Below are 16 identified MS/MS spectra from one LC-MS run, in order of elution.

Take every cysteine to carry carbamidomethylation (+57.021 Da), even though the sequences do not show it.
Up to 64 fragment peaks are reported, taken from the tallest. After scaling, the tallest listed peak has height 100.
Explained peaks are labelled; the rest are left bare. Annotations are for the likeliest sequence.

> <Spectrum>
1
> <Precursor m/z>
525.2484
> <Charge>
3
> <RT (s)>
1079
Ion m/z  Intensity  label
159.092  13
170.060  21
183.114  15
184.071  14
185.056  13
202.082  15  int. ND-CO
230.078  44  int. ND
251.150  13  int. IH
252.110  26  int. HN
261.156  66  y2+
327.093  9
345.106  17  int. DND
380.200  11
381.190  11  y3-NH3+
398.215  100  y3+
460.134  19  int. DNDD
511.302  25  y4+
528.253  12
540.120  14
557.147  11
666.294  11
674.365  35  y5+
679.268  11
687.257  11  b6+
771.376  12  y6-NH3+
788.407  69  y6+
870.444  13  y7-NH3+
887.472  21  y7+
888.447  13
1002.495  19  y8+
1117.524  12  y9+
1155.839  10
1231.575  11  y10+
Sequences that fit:
- INDNDDVNYIHNK - very strong, 99%
Elemental formula: C66H100N20O25 | Monoisotopic mass: 1572.7168 Da | Bond coverage: 9 of 12 | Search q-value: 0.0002

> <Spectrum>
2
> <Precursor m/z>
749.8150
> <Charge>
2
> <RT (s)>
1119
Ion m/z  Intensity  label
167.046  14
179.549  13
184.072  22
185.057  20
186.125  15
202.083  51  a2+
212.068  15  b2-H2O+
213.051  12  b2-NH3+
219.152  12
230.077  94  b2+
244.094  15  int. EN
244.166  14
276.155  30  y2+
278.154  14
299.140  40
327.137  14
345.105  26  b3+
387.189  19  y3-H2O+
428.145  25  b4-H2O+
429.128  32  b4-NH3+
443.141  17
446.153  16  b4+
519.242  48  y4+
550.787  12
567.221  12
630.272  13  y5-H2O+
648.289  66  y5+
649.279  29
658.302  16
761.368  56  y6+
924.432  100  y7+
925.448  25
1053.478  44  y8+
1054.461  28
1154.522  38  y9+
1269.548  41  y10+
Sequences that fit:
- NDDTEYIENEEK - very strong, 99%
Elemental formula: C61H91N15O29 | Monoisotopic mass: 1497.6107 Da | Bond coverage: 8 of 11 | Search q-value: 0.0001

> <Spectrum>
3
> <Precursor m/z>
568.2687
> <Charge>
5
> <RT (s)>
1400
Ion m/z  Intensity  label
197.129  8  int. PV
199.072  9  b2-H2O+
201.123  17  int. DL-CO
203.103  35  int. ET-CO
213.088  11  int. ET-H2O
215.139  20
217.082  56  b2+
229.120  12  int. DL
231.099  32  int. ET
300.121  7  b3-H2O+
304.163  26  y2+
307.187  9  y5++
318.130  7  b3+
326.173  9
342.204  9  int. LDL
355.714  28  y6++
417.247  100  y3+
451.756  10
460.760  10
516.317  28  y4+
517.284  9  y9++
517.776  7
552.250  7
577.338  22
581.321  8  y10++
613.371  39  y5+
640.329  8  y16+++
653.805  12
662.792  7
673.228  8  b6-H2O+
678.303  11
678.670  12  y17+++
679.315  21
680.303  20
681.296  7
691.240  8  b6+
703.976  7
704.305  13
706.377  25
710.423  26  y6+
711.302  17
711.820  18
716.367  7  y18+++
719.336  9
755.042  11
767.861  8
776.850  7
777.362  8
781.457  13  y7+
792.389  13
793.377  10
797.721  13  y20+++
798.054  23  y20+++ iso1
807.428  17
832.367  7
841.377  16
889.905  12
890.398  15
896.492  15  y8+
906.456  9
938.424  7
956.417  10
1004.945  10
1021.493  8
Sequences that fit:
- SETEEDLDLERDEDKHDAPPVIER - very strong, 99%
Elemental formula: C117H185N33O49 | Monoisotopic mass: 2836.2999 Da | Bond coverage: 15 of 23 | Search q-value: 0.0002

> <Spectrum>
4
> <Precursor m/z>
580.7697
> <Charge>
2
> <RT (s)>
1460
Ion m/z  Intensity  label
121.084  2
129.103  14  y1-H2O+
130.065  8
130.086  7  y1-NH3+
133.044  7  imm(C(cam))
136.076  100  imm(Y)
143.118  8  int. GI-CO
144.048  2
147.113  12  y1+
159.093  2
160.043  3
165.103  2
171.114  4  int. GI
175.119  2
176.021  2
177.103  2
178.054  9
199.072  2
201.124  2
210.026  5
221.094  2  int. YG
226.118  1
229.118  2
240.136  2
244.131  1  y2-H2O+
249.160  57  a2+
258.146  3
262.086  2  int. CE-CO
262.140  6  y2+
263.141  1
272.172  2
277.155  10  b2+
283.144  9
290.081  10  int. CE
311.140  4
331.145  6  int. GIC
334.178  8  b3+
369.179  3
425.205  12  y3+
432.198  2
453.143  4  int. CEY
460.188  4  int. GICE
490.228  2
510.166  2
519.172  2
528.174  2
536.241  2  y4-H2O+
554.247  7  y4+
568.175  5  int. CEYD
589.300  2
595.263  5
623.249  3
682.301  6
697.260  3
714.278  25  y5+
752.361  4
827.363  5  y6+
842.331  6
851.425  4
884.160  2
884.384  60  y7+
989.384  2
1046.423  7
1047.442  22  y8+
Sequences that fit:
- LYGICEYDK - very strong, 99%
Elemental formula: C52H77N11O17S | Monoisotopic mass: 1159.5220 Da | Bond coverage: 8 of 8 | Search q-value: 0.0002
Likely also present: YFVYVDNNK [z=2] - 311.140 b2+; 490.228 y4+; 589.300 y5+; 752.361 y6+; 851.425 y7+

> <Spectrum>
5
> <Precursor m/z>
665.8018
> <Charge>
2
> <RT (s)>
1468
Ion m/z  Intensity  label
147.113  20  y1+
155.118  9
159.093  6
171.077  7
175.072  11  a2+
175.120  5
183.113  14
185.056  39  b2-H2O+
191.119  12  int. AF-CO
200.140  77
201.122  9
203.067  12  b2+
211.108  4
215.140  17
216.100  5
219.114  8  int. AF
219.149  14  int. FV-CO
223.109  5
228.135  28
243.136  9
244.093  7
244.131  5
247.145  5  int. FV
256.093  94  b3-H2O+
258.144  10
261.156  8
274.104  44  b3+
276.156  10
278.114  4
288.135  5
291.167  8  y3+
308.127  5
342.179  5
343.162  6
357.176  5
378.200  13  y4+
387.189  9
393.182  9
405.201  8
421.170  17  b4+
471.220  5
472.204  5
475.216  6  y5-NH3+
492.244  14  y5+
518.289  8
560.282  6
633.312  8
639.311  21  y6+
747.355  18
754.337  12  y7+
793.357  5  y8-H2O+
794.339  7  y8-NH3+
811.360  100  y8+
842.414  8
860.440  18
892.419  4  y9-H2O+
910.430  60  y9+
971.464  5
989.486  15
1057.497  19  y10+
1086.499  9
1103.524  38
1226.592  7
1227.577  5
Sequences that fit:
- DSAFVGDFNSGSK - very strong, 99%
Elemental formula: C57H83N15O22 | Monoisotopic mass: 1329.5837 Da | Bond coverage: 10 of 12 | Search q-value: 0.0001
Likely also present: NLNELNDIEEK [z=2] - 228.135 b2+; 276.156 y2+; 342.179 b3+; 405.201 y3+; 471.220 b4+; 633.312 y5+; 747.355 y6+; 860.440 y7+; 989.486 y8+; 1103.524 y9+

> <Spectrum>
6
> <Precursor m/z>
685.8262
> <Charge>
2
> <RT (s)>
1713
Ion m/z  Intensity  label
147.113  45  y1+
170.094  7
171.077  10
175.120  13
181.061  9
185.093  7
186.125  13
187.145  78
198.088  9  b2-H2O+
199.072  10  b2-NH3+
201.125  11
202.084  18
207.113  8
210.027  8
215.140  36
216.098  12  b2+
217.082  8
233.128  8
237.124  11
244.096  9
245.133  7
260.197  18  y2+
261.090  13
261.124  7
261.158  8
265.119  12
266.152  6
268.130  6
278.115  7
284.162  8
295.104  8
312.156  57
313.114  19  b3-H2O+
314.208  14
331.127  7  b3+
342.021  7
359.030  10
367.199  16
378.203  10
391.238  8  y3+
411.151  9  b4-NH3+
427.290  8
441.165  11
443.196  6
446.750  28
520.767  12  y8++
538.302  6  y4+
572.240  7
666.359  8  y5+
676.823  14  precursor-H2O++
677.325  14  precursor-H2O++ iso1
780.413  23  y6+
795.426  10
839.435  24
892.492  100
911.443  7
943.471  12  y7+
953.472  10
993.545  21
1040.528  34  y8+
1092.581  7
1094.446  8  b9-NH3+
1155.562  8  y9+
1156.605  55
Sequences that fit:
- QSDPYNQFMIK - very strong, 99%
Elemental formula: C61H91N15O19S | Monoisotopic mass: 1369.6336 Da | Bond coverage: 9 of 10 | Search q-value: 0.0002
Likely also present: TIYTPGSTVLYR [z=2] - 175.120 y1+; 215.140 b2+; 378.203 b3+; 892.492 y8+; 993.545 y9+; 1156.605 y10+

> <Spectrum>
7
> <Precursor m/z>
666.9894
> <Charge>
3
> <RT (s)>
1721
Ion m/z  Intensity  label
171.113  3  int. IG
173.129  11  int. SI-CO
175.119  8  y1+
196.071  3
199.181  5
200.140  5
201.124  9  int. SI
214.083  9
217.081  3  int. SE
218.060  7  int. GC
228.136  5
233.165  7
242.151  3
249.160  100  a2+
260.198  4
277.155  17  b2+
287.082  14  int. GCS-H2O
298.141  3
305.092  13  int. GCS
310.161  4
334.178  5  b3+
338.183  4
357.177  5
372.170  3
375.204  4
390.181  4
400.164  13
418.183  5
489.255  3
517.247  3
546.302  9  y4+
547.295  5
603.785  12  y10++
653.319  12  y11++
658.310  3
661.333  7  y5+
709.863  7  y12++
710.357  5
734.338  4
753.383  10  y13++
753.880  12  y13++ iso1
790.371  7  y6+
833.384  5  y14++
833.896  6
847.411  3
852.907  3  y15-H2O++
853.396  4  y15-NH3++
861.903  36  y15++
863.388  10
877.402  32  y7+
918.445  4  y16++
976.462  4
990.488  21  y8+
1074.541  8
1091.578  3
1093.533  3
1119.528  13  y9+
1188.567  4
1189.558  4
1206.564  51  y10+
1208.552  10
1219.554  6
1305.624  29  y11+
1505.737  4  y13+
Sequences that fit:
- YIGCSIVSEISEDKNER - very strong, 99%
Elemental formula: C83H135N23O32S | Monoisotopic mass: 1997.9364 Da | Bond coverage: 14 of 16 | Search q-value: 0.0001

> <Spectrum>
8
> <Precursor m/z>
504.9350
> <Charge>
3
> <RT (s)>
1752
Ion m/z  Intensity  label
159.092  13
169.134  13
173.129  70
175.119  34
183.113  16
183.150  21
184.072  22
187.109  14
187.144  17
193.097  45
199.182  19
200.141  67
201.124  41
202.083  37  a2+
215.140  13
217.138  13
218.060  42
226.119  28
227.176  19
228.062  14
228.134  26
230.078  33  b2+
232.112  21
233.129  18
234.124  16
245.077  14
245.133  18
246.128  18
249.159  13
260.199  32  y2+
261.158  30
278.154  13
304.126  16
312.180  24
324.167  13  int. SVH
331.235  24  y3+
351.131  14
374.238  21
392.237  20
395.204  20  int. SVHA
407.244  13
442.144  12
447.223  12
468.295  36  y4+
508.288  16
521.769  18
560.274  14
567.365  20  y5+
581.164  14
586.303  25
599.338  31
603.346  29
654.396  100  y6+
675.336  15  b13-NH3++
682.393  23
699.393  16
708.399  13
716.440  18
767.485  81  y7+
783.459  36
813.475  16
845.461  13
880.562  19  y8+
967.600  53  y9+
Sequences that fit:
- NDGCVSLLSVHALK - very strong, 99%
Elemental formula: C64H109N19O21S | Monoisotopic mass: 1511.7766 Da | Bond coverage: 9 of 13 | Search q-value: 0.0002

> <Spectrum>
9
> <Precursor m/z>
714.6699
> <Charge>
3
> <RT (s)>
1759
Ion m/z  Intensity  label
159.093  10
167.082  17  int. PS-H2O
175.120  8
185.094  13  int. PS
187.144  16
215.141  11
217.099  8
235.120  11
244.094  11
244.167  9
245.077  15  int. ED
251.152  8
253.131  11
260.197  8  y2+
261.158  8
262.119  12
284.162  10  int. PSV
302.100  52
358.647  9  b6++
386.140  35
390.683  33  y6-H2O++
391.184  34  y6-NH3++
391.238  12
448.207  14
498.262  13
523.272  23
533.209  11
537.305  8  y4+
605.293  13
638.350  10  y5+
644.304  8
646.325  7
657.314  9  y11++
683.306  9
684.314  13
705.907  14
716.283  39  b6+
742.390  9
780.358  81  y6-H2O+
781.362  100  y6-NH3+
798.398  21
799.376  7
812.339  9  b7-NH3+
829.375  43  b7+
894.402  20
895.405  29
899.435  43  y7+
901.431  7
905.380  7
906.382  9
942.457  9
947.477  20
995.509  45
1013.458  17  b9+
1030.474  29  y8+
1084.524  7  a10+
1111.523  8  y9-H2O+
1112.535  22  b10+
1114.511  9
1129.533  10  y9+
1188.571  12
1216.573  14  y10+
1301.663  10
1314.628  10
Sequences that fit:
- KEDNNDLPSVMTCTNYLK - very strong, 99%
Elemental formula: C89H144N24O33S2 | Monoisotopic mass: 2140.9769 Da | Bond coverage: 9 of 17 | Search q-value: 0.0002

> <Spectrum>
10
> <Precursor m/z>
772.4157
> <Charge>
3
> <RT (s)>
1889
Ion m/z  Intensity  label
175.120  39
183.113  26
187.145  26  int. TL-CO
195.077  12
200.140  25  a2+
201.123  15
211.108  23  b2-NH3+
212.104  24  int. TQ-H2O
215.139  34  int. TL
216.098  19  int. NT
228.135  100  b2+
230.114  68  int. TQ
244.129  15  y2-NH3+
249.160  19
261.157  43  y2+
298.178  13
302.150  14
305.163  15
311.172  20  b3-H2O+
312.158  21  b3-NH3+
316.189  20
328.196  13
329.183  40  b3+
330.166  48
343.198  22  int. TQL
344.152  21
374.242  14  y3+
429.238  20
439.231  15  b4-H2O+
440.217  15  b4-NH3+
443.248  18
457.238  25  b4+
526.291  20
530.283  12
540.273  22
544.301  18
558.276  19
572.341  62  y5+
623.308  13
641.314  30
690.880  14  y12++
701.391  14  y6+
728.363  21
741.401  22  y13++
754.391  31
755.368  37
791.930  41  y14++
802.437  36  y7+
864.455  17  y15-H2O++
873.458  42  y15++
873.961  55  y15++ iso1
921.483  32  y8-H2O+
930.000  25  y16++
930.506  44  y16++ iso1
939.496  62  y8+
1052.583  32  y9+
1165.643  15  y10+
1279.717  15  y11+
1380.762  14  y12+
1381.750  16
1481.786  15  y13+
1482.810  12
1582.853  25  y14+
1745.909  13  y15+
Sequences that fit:
- INTQLYTTTNLLHTEPTLNK - very strong, 99%
Elemental formula: C102H167N27O34 | Monoisotopic mass: 2314.2169 Da | Bond coverage: 16 of 19 | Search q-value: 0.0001

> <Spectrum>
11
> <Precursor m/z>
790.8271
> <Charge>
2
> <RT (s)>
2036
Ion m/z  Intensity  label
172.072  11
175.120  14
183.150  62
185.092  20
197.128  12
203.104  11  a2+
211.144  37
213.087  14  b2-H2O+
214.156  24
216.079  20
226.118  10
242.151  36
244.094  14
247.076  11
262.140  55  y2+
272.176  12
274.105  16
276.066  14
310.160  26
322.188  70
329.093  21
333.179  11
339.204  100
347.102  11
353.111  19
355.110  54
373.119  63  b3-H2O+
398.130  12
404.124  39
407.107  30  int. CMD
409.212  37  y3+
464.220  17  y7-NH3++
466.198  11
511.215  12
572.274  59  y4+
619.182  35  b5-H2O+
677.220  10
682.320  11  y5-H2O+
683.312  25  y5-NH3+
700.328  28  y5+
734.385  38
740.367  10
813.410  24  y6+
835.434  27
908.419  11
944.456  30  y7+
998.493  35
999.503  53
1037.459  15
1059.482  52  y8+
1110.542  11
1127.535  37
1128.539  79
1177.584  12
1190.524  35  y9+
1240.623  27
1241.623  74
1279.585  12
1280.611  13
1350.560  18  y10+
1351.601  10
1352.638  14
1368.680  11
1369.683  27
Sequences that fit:
- ETCMDMIQYFDK - very strong, 99%
Elemental formula: C67H101N15O23S3 | Monoisotopic mass: 1579.6357 Da | Bond coverage: 9 of 11 | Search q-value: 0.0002

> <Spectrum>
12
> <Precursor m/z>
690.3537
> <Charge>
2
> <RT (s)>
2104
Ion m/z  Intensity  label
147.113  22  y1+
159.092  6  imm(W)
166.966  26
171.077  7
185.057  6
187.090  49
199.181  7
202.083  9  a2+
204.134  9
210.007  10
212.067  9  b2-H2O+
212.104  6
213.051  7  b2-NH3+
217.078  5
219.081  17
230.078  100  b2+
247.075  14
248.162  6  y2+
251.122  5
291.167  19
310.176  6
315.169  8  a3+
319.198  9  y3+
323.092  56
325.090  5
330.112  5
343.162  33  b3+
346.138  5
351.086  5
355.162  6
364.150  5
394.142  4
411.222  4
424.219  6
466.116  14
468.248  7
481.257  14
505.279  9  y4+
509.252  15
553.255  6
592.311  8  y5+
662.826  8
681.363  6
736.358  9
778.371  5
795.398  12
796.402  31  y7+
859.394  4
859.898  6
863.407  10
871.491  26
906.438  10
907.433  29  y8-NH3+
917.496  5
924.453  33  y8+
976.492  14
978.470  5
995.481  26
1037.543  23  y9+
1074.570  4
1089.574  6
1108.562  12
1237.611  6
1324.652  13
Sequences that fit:
- DNIIQGFSWATK - very strong, 99%
Elemental formula: C63H94N16O19 | Monoisotopic mass: 1378.6881 Da | Bond coverage: 9 of 11 | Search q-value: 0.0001

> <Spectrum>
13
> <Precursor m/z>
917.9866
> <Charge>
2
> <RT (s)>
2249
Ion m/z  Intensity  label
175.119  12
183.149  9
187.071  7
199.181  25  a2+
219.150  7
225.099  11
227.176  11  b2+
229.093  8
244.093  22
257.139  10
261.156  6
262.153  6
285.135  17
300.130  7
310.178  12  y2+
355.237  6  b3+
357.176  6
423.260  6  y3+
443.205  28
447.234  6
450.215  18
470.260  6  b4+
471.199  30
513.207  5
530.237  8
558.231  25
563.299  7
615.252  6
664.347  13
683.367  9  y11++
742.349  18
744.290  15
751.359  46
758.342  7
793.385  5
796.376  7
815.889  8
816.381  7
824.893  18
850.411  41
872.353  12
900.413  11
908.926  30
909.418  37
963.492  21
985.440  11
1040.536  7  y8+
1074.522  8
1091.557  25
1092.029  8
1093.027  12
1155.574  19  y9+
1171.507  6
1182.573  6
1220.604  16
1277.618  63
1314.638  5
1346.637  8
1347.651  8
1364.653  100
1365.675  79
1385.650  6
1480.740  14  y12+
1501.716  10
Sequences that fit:
- LLQDPIDENNLFLYK - strong, 90%
Elemental formula: C85H131N19O26 | Monoisotopic mass: 1833.9513 Da | Bond coverage: 7 of 14 | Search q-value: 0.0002

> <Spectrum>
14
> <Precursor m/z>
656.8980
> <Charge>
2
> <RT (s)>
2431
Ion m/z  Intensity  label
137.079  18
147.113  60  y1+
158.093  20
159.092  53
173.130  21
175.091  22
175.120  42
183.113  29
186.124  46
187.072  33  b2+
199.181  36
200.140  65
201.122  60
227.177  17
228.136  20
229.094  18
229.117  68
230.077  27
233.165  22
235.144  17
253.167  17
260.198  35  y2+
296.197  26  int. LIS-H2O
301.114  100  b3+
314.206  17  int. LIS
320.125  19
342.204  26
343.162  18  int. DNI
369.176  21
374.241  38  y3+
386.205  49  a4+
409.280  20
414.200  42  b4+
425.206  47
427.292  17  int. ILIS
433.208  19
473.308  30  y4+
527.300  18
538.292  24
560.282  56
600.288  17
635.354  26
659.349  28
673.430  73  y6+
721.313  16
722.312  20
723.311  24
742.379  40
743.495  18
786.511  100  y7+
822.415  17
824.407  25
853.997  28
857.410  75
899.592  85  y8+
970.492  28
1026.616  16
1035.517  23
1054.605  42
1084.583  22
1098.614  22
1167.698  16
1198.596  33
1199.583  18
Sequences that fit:
- ADNILISIVNIK - very strong, 99%
Elemental formula: C59H105N15O18 | Monoisotopic mass: 1311.7762 Da | Bond coverage: 9 of 11 | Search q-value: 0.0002
Likely also present: LDLIDGFLYDK [z=2] - 229.117 b2+; 342.204 b3+; 425.206 y3+; 538.292 y4+; 742.379 y6+; 857.410 y7+; 970.492 y8+; 1198.596 y10+

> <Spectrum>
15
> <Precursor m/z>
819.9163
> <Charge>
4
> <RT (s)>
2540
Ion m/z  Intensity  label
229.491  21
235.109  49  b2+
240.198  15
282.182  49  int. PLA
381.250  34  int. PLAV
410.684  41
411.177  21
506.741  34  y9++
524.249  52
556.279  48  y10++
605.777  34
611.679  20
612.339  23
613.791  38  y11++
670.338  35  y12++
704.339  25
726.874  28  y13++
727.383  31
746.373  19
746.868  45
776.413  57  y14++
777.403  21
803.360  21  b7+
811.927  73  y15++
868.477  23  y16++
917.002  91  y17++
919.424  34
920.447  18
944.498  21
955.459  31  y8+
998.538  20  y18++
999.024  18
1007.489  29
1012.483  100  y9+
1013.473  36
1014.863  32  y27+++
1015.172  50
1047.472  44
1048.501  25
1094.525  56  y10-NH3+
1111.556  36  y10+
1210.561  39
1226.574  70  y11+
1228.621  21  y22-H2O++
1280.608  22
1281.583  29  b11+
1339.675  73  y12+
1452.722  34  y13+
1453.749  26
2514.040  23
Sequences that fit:
- FSPDNLEHNVQYPLAVILDVGHNETAIDR - strong, 90%
Elemental formula: C145H222N40O47 | Monoisotopic mass: 3275.6211 Da | Bond coverage: 13 of 28 | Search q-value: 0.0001

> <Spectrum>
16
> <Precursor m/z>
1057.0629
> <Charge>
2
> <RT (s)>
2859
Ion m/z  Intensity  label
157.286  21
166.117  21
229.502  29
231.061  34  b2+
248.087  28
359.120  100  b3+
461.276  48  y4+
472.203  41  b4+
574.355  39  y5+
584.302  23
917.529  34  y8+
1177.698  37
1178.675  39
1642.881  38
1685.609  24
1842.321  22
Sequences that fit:
- DDQIYTSLFIETIISVQK - strong, 90%
Elemental formula: C96H153N21O32 | Monoisotopic mass: 2112.0991 Da | Bond coverage: 6 of 17 | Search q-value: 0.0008

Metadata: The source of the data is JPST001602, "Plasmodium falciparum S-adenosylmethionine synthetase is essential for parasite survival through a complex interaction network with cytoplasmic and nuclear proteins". The study characterises S-adenosylmethionine synthetase (PfSAMS) of Plasmodium falciparum with a conditional knockdown and proximity-dependent biotin identification (BioID). Parasite lines expressing PfSAMS fused to GFP-BirA were biotin-labelled, and biotinylated proteins from schizonts or gametocytes were enriched on streptavidin and compared with controls to define the PfSAMS interaction network. Conditions of this sample: organism: Plasmodium falciparum; strain: NF54; extract: streptavidin pull-down of biotinylated proteins; method: nanoLC-MS/MS Orbitrap Exploris 480 DDA positive mode. Digestion enzyme: trypsin. Fragmentation was done with HCD.